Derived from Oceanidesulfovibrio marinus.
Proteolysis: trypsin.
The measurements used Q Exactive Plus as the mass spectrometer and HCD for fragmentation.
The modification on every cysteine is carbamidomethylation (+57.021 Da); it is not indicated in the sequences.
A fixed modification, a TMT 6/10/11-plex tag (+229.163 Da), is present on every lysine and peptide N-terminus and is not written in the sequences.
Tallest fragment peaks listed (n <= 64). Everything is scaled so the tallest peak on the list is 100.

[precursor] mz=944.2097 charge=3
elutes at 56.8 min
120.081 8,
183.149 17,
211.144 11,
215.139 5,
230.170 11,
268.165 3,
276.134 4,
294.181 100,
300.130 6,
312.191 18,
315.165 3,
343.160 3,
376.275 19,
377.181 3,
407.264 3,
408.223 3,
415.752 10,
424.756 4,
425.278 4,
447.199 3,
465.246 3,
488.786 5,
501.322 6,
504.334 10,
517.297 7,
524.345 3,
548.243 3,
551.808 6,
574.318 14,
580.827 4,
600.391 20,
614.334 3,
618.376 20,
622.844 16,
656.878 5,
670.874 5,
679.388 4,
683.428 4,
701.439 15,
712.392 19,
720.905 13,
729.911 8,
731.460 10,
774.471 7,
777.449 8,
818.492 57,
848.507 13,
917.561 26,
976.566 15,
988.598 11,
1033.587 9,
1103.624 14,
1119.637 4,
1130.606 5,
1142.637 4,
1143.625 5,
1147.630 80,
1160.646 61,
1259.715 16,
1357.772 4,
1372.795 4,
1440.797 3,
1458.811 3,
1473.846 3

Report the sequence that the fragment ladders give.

A precursor at m/z 944.2097 with charge 3+ means a neutral mass of 2829.607 Da.

Stepping through the y ions from the C-terminus, beginning from water plus a proton (19.018):
y1 376.275: +357.257 = K(+229.16)
y2 504.334: +128.059 = Q
y3 618.376: +114.042 = N
y4 731.460: +113.084 = L/I
y5 818.492: +87.032 = S
y6 917.561: +99.069 = V
y7 988.598: +71.037 = A
y8 1103.624: +115.026 = perhaps D
y9 1160.646: +57.022 = G
y10 1259.715: +99.069 = V
y11 1372.795: +113.080 = L/I
y12 1473.846: +101.051 = T
From the final y ion to the full peptide (MH+): 1356.77 = an unassigned stretch

From a start of one proton (1.007), the b ions read from the N-terminal end:
b 501.322: +500.315 = an unassigned stretch
b 600.391: +99.069 = V
b 701.439: +101.048 = T
b 848.507: +147.068 = F
b 976.566: +128.059 = Q
b 1033.587: +57.021 = G
b 1147.630: +114.043 = N
b 1357.772: +210.142 = possibly L/I + P
b 1458.811: +101.039 = T

That gives [500.315]VTFQGN[210.142]TLVG[115.026]AVSLNQK; these steps do not settle the rest. Leu and Ile weigh the same, so both are written L.

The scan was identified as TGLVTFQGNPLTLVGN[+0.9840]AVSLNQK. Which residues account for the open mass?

The gap of 500.315 is [+229.1629]-TGL, calculated 500.316.
The gap of 210.142 is PL, calculated 210.137.
The gap of 115.026 is N[+0.9840], calculated 115.027.
Calculated mass 2829.601 Da; observed 2829.607 Da.

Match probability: 98%
Marked peaks: y1 +K = 376.275, y2 +Q = 504.334, y3 +N = 618.376, y4 +L = 731.460, y5 +S = 818.492, y6 +V = 917.561, y7 +A = 988.598, y8 +N[+0.9840] = 1103.624, y9 +G = 1160.646, y9++ = 580.827, y10 +V = 1259.715, y11 +L = 1372.795, y12 +T = 1473.846, b3 +TGL = 501.322, b4 +V = 600.391, b5 +T = 701.439, b6 +F = 848.507, b7 +Q = 976.566, b8 +G = 1033.587, b9 +N = 1147.630, b11 +PL = 1357.772, b12 +T = 1458.811, y9-H2O = 1142.637, y9-NH3 = 1143.625, b5-H2O = 683.428, b9-NH3 = 1130.606, b12-H2O = 1440.797, a9 = 1119.637, int. PL-CO = 183.149, int. PL = 211.144, int. LT = 215.139, int. FQ = 276.134, int. PLT-H2O = 294.181, int. QGN = 300.130, int. PLT = 312.191, int. SLN = 315.165, int. VGN[+0.9840]A = 343.160, int. TFQ = 377.181, int. PLTL = 425.278, int. FQGN = 447.199, int. PLTLV = 524.345, immonium F = 120.081, cleaved tag = 230.170